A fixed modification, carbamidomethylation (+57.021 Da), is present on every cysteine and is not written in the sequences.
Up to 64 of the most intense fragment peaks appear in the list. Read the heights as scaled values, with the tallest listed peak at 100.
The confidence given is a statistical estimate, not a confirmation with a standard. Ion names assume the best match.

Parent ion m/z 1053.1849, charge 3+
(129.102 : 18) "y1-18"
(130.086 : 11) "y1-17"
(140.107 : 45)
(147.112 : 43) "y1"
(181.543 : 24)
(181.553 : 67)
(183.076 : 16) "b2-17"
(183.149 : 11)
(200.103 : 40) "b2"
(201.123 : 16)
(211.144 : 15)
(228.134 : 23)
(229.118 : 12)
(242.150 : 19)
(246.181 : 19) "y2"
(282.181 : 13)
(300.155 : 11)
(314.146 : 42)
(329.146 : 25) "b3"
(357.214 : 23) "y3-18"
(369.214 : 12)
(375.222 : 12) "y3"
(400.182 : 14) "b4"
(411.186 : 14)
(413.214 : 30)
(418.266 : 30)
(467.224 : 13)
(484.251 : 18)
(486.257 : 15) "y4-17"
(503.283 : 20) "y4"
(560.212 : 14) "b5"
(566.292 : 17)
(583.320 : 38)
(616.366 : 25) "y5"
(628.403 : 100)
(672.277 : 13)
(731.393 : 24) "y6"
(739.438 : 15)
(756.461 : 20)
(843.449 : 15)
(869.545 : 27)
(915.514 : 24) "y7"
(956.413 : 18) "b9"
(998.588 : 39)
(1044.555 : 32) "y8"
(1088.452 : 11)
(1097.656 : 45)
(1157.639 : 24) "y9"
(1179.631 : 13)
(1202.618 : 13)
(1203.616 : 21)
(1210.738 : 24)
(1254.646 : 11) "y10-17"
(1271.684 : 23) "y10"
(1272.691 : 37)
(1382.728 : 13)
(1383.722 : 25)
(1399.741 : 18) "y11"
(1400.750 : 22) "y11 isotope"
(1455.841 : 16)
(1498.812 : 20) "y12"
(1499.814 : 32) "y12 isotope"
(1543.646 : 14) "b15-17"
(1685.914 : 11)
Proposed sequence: AQEACGPLEMDSALSVVQNLEK(prop)DLQEVK
Chance of being right: 0.90
Modified residues: propionylation on K22 | Theoretical neutral mass: 3156.5319 Da | Precursor mass error: +0.3 ppm | Share of listed intensity explained: 38% | Cleavages seen: 17 of 27 | Species: Homo sapiens | Stretches of unproven order: A1-Q2, G6-E9, M10-V16

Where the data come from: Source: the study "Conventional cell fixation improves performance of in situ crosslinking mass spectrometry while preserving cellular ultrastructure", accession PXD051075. Species in the dataset: Escherichia coli and Homo sapiens. Sample conditions: strain: A549; material: cells; treatment: 4% formaldehyde fixation; dose: 1 mM labeling reagent; time: 30 min labeling; medium: Ham's F-12K with 10% FBS. Proteins were cut into peptides with trypsin. Mass spectrometer: Orbitrap Eclipse. Fragmentation method: HCD.